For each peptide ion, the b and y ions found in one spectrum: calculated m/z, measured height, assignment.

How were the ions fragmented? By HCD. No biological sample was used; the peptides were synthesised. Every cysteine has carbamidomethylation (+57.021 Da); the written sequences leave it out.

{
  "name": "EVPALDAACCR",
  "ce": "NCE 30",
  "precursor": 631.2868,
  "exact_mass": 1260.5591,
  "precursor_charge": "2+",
  "mz": [175.12, 229.12, 335.15, 397.21, 433.19, 495.18, 517.23, 566.22, 637.25, 752.28, 865.37, 936.40, 1033.46],
  "int": [1, 8, 1, 14, 2, 9, 100, 15, 29, 48, 45, 29, 40],
  "label": ["y1", "b2", "y2", "b4", "y7 2+", "y3", "y9 2+", "y4", "y5", "y6", "y7", "y8", "y9"]
}

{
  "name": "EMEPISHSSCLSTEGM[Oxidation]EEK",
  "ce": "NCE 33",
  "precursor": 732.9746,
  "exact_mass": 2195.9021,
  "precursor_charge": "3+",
  "mz": [147.11, 261.09, 276.16, 390.13, 405.20, 420.18, 456.20, 609.25, 738.30, 799.33, 839.35, 904.40, 926.38, 968.92, 1039.46, 1158.46, 1286.52, 1373.56],
  "int": [27, 52, 22, 10, 8, 4, 6, 73, 46, 37, 62, 86, 100, 8, 23, 7, 7, 9],
  "label": ["y1", "b2", "y2", "b3", "y3", "y7 2+", "b8 2+", "y5", "y6", "y14 2+", "y7", "y16 2+", "y8", "y17 2+", "y9", "b10", "y11", "y12"]
}

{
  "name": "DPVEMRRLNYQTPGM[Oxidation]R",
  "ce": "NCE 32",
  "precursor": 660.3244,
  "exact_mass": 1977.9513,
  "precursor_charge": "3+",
  "mz": [175.12, 213.09, 312.16, 441.20, 476.23, 499.27, 637.82, 701.85, 752.37, 829.41],
  "int": [100, 20, 12, 9, 16, 12, 11, 12, 25, 29],
  "label": ["y1", "b2", "b3", "b4", "y4", "b8 2+", "b10 2+", "b11 2+", "b12 2+", "b14 2+"]
}

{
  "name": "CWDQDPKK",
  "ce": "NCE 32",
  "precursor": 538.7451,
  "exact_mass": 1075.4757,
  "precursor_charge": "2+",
  "mz": [147.11, 275.21, 347.12, 372.26, 462.14, 615.35, 705.23, 730.37, 916.45],
  "int": [100, 36, 9, 40, 9, 6, 12, 24, 8],
  "label": ["y1", "y2", "b2", "y3", "b3", "y5", "b5", "y6", "y7"]
}

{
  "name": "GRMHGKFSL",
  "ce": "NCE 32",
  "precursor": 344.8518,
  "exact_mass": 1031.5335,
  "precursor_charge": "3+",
  "mz": [110.07, 132.10, 173.09, 214.13, 219.13, 241.62, 270.13, 334.18, 345.17, 366.20, 407.71, 451.23, 482.23, 539.25, 551.32, 667.35],
  "int": [100, 64, 2, 87, 21, 30, 17, 58, 28, 2, 34, 12, 49, 62, 5, 33],
  "label": ["immonium H", "y1", "b3 2+", "b2", "y2", "b4 2+", "b5 2+", "b6 2+", "b3", "y3", "b7 2+", "b8 2+", "b4", "b5", "y5", "b6"]
}

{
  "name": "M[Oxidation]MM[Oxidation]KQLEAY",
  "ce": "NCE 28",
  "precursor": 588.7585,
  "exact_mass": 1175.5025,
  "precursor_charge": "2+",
  "mz": [182.08, 253.12, 279.08, 341.64, 382.16, 398.18, 426.12, 462.70, 498.22, 515.24, 554.21, 682.27, 751.40, 795.36, 898.43, 924.40, 995.44, 1029.47],
  "int": [100, 71, 12, 11, 4, 11, 13, 29, 13, 1, 9, 32, 7, 24, 7, 30, 14, 2],
  "label": ["y1", "y2", "b2", "b5 2+", "y3", "b6 2+", "b3", "b7 2+", "b8 2+", "y8 2+", "b4", "b5", "y6", "b6", "y7", "b7", "b8", "y8"]
}

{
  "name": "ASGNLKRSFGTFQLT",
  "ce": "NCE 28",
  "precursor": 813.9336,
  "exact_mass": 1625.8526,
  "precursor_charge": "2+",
  "mz": [120.07, 159.08, 216.10, 233.15, 330.14, 361.21, 443.22, 481.26, 508.28, 509.78, 528.78, 560.30, 571.32, 592.82, 609.32, 633.83, 649.37, 666.35, 697.86, 706.39, 727.42, 734.90, 754.40, 778.41, 900.45, 961.52, 1018.54, 1056.55, 1119.59, 1184.64, 1266.66, 1297.73, 1394.72, 1468.79],
  "int": [5, 5, 1, 9, 10, 7, 10, 1, 3, 1, 1, 5, 2, 1, 1, 15, 2, 5, 100, 2, 8, 6, 80, 5, 1, 8, 5, 6, 5, 5, 12, 2, 7, 1],
  "label": ["y1", "b2", "b3", "y2", "b4", "y3", "b5", "b9 2+", "y4", "b10 2+", "y9 2+", "b11 2+", "b6", "y10 2+", "y5", "b12 2+", "y11 2+", "y6", "b13 2+", "y12 2+", "b7", "y13 2+", "b14 2+", "y14 2+", "y8", "b9", "b10", "y9", "b11", "y10", "b12", "y11", "b13", "y13"]
}

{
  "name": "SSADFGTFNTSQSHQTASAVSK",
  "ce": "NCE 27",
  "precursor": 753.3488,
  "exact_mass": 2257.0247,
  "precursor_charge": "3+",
  "mz": [147.11, 175.07, 234.14, 246.11, 333.21, 361.14, 404.25, 464.75, 491.28, 508.20, 562.32, 565.23, 572.29, 615.81, 663.37, 666.33, 723.35, 791.43, 796.89, 847.41, 875.92, 949.46, 1006.97, 1015.52, 1042.49, 1086.00, 1143.58, 1230.61, 1331.66, 1445.70],
  "int": [3, 21, 13, 5, 5, 30, 3, 1, 4, 9, 3, 3, 3, 9, 4, 11, 25, 4, 36, 27, 100, 38, 28, 5, 16, 1, 2, 3, 2, 1],
  "label": ["y1", "b2", "y2", "b3", "y3", "b4", "y4", "y9 2+", "y5", "b5", "y6", "b6", "y11 2+", "y12 2+", "y7", "y13 2+", "y14 2+", "y8", "y15 2+", "y16 2+", "y17 2+", "y18 2+", "y19 2+", "y10", "y20 2+", "y21 2+", "y11", "y12", "y13", "y14"]
}

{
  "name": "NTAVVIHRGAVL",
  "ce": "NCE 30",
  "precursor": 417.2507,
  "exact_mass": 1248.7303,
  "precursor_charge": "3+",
  "mz": [132.10, 216.10, 231.17, 287.14, 326.70, 383.24, 432.77, 446.26, 482.31, 510.29, 515.33, 517.83, 568.35, 652.39, 765.47, 864.54, 963.61],
  "int": [92, 30, 13, 5, 28, 34, 52, 8, 59, 3, 26, 29, 11, 100, 80, 55, 6],
  "label": ["y1", "b2", "y2", "b3", "y6 2+", "y7 2+", "y8 2+", "b8 2+", "y9 2+", "b10 2+", "y5", "y10 2+", "y11 2+", "y6", "y7", "y8", "y9"]
}